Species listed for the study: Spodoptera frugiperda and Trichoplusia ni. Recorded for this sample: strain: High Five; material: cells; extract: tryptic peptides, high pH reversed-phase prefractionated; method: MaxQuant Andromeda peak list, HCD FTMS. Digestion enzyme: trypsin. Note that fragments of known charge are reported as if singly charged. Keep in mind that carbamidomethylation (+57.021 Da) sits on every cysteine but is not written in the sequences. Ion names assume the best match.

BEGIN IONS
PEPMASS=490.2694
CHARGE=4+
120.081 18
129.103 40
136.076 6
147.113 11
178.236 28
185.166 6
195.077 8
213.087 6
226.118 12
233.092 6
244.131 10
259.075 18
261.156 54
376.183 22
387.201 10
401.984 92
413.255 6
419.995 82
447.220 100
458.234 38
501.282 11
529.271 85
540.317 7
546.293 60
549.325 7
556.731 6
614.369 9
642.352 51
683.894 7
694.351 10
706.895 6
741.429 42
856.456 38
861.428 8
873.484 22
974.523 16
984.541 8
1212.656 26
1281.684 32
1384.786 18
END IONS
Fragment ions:
129.10	y1-H2O
147.11	y1
244.13	y2-NH3
261.16	y2
376.18	y3
387.20	b3
447.22	y4
458.23	b4
501.28	a5
529.27	b5
540.32	b10-H2O^2+
546.29	y5
549.33	b10^2+
642.35	b6
706.90	b13^2+
741.43	b7
856.46	b8
861.43	y8
974.52	y9
984.54	b9
1212.66	b11
1281.68	b12-H2O
Rank 1: RTEAALVDKLDSLVADNK
Certainty: 0.99
Modified residues: none
Mass error: +0.2 ppm